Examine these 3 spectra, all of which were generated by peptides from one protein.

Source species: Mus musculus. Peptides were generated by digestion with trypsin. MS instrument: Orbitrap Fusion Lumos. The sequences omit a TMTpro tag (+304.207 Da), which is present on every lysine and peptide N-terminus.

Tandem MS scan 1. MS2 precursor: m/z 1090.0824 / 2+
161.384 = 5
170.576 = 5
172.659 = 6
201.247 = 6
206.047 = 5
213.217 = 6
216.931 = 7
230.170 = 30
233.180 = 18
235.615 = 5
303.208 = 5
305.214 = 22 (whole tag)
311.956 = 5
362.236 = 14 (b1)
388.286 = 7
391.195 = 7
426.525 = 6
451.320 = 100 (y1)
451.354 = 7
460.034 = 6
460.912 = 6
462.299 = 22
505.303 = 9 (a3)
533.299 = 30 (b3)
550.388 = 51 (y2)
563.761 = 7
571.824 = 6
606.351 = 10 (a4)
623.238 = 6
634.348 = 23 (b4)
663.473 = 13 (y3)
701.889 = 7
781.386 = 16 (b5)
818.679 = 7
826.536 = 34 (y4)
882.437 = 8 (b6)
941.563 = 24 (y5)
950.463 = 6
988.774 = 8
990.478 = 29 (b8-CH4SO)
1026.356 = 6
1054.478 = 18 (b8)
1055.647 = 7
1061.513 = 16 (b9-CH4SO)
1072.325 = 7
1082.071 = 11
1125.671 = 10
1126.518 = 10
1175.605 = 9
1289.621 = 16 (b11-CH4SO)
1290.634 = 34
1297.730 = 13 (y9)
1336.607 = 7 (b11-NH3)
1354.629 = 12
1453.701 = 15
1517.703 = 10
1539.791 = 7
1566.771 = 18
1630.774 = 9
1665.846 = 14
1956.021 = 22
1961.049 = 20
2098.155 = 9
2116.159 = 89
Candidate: GGNTM(ox)TGDAIDYLVK (0.99)

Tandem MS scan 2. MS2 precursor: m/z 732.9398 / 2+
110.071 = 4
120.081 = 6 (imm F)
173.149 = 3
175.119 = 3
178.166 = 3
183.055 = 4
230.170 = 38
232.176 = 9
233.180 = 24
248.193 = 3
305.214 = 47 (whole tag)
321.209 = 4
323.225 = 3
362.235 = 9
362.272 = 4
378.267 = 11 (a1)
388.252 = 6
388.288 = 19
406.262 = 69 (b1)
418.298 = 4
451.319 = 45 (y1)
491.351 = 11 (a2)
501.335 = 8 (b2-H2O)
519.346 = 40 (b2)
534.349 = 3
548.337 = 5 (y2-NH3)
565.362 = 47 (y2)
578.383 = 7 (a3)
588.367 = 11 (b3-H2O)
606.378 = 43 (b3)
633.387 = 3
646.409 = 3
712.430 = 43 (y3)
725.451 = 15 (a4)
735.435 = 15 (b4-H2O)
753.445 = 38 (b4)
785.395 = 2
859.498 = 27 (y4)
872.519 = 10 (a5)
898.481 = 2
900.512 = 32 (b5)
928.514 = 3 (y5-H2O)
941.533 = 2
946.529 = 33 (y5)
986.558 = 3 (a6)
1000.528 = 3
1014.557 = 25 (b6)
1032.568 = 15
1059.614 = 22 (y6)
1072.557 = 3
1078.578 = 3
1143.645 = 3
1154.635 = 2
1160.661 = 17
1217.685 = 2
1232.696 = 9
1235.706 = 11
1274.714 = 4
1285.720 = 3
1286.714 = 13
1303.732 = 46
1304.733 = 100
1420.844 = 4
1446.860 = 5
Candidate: TLSFFNK (0.99)

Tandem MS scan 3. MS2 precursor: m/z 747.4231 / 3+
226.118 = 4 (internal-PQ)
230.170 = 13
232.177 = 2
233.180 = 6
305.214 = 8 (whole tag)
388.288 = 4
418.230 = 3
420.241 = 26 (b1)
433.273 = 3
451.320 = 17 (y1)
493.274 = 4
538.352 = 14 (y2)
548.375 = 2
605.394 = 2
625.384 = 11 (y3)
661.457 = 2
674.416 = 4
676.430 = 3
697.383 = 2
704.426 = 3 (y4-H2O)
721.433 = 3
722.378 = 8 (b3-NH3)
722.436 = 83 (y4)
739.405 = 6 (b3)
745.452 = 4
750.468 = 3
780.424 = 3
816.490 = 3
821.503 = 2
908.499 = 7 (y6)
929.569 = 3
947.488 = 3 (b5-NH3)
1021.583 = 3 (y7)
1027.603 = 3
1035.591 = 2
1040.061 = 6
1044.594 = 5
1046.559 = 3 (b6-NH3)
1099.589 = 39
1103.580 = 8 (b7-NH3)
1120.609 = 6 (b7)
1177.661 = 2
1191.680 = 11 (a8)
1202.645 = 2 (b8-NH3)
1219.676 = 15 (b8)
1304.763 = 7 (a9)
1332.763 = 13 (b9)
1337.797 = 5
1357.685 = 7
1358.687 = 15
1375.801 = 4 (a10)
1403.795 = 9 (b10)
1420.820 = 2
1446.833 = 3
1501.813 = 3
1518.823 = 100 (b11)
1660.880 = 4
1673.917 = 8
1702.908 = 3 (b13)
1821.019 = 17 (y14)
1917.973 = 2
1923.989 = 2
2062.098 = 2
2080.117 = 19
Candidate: DYRPQVGVIADPSSK (0.99)

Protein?
Collagen alpha-1(XII) chain (Col12a1, Q60847).